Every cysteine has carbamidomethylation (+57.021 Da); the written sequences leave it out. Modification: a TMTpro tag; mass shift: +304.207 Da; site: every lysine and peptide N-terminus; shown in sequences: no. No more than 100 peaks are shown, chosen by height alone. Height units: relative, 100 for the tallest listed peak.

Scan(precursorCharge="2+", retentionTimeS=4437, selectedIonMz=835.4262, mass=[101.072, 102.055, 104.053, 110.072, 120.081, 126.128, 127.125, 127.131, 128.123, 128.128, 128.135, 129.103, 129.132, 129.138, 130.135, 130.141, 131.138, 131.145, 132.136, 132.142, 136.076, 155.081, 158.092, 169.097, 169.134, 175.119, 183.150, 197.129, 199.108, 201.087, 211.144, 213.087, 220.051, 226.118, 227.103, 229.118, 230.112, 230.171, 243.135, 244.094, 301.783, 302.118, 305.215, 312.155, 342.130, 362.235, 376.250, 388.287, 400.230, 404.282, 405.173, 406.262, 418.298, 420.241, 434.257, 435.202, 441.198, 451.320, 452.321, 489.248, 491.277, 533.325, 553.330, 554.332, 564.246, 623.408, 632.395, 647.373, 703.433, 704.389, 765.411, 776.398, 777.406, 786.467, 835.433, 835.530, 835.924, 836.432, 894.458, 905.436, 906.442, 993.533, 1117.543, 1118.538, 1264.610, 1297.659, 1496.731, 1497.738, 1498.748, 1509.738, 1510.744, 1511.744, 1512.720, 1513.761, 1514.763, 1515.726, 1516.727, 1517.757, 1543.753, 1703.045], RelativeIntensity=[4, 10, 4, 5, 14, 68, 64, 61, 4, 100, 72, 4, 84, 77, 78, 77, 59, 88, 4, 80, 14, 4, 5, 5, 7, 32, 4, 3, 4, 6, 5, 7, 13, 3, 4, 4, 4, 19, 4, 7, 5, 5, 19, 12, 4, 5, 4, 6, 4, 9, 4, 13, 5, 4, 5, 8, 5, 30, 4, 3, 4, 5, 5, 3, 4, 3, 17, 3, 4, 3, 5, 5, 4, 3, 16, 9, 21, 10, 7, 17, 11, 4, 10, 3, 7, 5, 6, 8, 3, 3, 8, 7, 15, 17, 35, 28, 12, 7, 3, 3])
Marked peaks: 175.119 is y1; 435.202 is y3; 564.246 is y4; 776.398 is y6; 905.436 is y7; 406.262 is b1; 553.330 is b2; 765.411 is b4; 894.458 is b5; 993.533 is b6; 158.092 is y1-NH3; 102.055 is imm(E); 104.053 is imm(M); 120.081 is imm(F); 305.215 is intact tag; 126.128 is reporter ion; 127.125 is reporter ion; 127.131 is reporter ion; 128.123 is reporter ion; 128.128 is reporter ion; 128.135 is reporter ion; 129.132 is reporter ion; 129.138 is reporter ion; 130.135 is reporter ion; 130.141 is reporter ion; 131.138 is reporter ion; 131.145 is reporter ion; 132.136 is reporter ion; 132.142 is reporter ion; 554.332 is b2 iso1; 777.406 is y6 iso1; 906.442 is y7 iso1
Peptide candidates: {"TFPDEVIEMER": "firm"}
Modified residues: only the fixed ones; Formula: C67[13C]7H117N15[15N]2O24S; Precursor mass error: +1.5 ppm

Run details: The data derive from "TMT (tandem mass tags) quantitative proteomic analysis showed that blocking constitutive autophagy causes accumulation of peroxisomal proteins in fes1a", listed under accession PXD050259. Sampled organism(s): Arabidopsis thaliana. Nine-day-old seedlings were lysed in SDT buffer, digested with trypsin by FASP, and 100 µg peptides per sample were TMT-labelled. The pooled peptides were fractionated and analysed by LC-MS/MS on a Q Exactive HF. The digest was prepared with trypsin. Data were collected with HCD fragmentation on Q Exactive HF.